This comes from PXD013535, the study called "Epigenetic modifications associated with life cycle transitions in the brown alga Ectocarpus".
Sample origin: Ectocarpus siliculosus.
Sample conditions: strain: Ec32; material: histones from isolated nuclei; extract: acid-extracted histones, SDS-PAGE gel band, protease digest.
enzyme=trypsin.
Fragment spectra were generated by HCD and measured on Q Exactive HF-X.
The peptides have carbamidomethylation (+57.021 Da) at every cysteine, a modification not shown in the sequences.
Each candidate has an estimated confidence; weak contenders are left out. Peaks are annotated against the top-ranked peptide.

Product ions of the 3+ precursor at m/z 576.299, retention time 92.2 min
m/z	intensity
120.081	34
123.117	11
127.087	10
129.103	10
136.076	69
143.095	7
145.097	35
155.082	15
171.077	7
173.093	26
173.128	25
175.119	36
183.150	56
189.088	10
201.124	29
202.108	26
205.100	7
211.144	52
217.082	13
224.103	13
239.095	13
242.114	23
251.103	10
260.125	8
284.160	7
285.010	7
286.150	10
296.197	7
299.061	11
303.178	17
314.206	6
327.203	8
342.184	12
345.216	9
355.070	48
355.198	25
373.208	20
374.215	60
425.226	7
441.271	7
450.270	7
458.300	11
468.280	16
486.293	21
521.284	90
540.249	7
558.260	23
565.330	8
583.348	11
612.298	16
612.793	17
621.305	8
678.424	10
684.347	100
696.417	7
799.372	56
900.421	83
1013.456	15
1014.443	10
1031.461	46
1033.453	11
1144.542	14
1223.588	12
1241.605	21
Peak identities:
mz,ion
684.35,y5
521.28,y4
900.42,y7
136.08,imm Y
374.22,y3
799.37,y6
183.15,internal-LP-CO
211.14,internal-LP
1031.46,y8
175.12,y1
145.10,a2
120.08,imm F
201.12,internal-SL
173.09,b2
173.13,internal-SL-CO
355.20,b4-H2O
558.26,internal-PLMTD
242.11,b3-H2O
1241.61,y10
486.29,b5
373.21,b4
303.18,y2
612.79,y10-NH3++
468.28,b5-H2O
612.30,y10-H2O++
1013.46,y8-H2O
155.08,b2-H2O
1144.54,y9
217.08,internal-TD
1223.59,y10-H2O
342.18,internal-PLM
583.35,b6
458.30,a5
678.42,b7-H2O
1014.44,y8-NH3
189.09,internal-TS
286.15,y2-NH3
345.22,a4
621.31,y10++
260.13,b3
565.33,b6-H2O
296.20,internal-SLL-H2O
171.08,internal-TS-H2O
314.21,internal-SLL
Assignment: ATSLLPLMTDYFAQR (99%)
Mods: none; Formula: C78H123N19O23S; Calculated monoisotopic mass: 1725.8760 Da; Share of listed intensity explained: 84%; Bonds covered: 13 of 14; Protein's organism: Ectocarpus siliculosus; Measured neutral mass: 1725.875 Da